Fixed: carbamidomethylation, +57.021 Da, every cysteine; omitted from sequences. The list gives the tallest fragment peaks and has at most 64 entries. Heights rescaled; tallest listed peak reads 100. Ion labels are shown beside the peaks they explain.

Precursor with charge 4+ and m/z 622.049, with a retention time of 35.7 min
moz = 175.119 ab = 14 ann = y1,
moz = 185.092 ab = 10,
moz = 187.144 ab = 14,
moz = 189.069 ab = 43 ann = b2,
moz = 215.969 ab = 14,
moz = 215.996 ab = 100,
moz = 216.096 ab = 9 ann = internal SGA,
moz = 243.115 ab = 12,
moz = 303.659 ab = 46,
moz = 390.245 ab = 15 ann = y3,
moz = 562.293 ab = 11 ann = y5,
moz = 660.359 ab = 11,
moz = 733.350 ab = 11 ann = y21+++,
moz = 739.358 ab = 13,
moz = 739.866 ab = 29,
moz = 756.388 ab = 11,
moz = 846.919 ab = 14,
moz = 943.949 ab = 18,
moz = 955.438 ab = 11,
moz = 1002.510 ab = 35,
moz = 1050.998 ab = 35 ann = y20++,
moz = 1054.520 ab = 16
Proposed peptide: GMVPSGASTGEHEAVELRDGDKSR
Confidence in the match: 90%
Modified residues: none; Formula: C100H165N33O39S; Share of listed intensity explained: 28%; Bond coverage: 6 of 23; Organism: Streptococcus mutans

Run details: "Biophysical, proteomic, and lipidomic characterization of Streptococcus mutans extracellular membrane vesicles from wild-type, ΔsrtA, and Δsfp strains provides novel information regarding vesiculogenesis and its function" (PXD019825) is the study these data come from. Source organism: Streptococcus mutans serotype C. enzyme=trypsin. The data come from Q Exactive HF.